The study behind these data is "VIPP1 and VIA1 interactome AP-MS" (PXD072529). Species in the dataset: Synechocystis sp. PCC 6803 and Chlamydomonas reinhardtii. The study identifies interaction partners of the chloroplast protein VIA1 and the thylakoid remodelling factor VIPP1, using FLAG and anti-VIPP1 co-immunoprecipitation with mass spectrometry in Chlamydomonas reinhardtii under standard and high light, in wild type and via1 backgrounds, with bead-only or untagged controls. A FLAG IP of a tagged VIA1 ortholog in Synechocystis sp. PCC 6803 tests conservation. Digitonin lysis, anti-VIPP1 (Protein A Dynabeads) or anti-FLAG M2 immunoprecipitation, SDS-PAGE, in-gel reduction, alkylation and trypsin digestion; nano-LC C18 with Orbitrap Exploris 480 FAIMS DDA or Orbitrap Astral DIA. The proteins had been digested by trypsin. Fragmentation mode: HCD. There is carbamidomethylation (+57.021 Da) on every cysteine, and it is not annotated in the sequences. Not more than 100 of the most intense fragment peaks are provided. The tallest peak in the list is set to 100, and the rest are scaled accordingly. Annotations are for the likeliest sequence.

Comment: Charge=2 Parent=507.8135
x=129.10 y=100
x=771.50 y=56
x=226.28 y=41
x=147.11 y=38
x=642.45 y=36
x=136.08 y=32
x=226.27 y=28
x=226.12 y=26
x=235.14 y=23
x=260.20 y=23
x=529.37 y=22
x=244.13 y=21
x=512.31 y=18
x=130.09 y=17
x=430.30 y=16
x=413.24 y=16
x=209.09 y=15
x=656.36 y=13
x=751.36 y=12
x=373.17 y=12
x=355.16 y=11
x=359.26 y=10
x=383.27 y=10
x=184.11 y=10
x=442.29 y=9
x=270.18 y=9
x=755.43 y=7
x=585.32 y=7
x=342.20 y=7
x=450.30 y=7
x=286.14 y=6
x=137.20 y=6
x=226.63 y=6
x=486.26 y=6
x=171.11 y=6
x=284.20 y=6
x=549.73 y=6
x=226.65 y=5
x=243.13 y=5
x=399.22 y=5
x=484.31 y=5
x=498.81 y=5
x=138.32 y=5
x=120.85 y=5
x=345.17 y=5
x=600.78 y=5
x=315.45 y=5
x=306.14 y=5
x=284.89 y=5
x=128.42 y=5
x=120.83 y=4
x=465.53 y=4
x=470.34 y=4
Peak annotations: 129.10 (y1-H2O), 130.09 (y1-NH3), 147.11 (y1), 171.11 (internal-VA), 226.12 (b2-H2O), 243.13 (internal-EI), 244.13 (b2), 260.20 (y2), 270.18 (internal-VAV), 284.20 (internal-IVA), 342.20 (internal-EIV), 345.17 (a3), 355.16 (b3-H2O), 359.26 (y3), 373.17 (b3), 383.27 (internal-IVAV), 413.24 (internal-EIVA), 430.30 (y4), 450.30 (y8 2+), 486.26 (b4), 498.81 (precursor-H2O 2+), 529.37 (y5), 585.32 (b5), 642.45 (y6), 656.36 (b6), 755.43 (b7), 771.50 (y7)
Peptide call: DKEIVAVIK
Estimated probability: 99%
Monoisotopic mass: 1013.6121 Da; Share of listed intensity explained: 64%; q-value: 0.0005; Organism: Chlamydomonas reinhardtii; Stretches of unproven order: none